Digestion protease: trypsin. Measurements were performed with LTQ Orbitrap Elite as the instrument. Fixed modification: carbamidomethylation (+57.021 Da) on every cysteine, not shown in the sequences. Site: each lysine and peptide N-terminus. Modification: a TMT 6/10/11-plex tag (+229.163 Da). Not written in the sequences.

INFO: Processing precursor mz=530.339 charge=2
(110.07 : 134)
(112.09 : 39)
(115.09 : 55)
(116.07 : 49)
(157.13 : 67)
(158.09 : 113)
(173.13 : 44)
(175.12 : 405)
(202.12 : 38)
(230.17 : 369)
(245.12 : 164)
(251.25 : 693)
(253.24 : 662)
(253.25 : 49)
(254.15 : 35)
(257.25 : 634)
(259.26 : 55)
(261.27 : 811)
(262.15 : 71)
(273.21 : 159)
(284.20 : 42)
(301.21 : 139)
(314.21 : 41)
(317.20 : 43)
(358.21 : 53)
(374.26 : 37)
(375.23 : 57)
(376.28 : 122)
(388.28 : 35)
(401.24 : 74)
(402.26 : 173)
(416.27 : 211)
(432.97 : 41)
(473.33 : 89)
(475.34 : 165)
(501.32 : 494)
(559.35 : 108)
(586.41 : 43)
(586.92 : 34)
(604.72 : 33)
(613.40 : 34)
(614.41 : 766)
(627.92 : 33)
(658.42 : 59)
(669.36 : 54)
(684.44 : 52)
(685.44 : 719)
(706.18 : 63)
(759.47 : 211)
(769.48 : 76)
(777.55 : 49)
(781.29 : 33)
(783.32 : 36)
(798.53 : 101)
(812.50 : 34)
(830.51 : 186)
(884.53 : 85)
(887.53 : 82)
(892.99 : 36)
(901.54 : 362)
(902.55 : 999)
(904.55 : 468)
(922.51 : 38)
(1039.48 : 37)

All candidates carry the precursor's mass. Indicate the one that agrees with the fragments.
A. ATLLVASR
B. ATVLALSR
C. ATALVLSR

Best fit: B

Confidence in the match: 99%
Marked peaks: 175.12 = y1, 262.15 = y2, 375.23 = y3, 559.35 = y5, 658.42 = y6, 759.47 = y7, 301.21 = b1, 402.26 = b2, 501.32 = b3, 614.41 = b4, 685.44 = b5, 798.53 = b6, 158.09 = y1-17, 245.12 = y2-17, 358.21 = y3-17, 273.21 = a1, 374.26 = a2, 473.33 = a3, 586.41 = a4, 284.20 = internal VLA, 314.21 = internal TVL, 112.09 = immonium R-17, 230.17 = whole tag